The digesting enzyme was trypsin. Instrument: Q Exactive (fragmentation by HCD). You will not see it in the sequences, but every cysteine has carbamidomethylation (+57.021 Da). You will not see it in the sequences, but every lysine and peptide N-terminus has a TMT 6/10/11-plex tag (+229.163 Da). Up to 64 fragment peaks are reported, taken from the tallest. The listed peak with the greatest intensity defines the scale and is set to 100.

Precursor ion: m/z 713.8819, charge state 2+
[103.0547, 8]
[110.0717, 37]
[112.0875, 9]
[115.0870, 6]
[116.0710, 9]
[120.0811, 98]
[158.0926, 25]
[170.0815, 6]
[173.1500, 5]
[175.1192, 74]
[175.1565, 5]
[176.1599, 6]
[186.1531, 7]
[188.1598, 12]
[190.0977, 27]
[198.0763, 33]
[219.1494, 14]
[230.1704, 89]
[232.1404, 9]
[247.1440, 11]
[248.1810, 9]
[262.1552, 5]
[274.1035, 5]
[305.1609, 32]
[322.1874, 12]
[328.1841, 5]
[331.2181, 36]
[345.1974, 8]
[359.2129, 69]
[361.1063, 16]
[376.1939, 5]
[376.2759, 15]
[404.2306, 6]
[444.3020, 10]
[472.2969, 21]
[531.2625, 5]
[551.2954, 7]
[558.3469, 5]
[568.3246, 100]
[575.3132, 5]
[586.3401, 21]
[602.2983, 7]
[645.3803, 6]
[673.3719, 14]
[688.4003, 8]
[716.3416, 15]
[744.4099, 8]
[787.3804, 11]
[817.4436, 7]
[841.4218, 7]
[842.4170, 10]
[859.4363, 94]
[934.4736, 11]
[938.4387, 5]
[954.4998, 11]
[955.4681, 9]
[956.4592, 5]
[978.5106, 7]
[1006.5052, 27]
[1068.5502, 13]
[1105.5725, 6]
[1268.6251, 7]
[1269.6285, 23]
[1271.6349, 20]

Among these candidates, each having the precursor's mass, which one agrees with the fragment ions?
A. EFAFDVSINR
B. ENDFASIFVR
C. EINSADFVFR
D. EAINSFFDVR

C (EINSADFVFR).

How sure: confident
Interpreted peaks:
- y1, 175.1192
- y2, 322.1874
- y4, 568.3246
- y7, 841.4218
- y8, 955.4681
- y9, 1068.5502
- b1, 359.2129
- b2, 472.2969
- b3, 586.3401
- b4, 673.3719
- b5, 744.4099
- b6, 859.4363
- b7, 1006.5052
- b8, 1105.5725
- y1-NH3, 158.0926
- y2-NH3, 305.1609
- y3-NH3, 404.2306
- y4-NH3, 551.2954
- y8-NH3, 938.4387
- b6-NH3, 842.4170
- a1, 331.2181
- a2, 444.3020
- a3, 558.3469
- a4, 645.3803
- a7, 978.5106
- int FV-CO, 219.1494
- int FV, 247.1440
- int SAD, 274.1035
- imm R-NH3, 112.0875
- imm F, 120.0811
- cleaved tag, 230.1704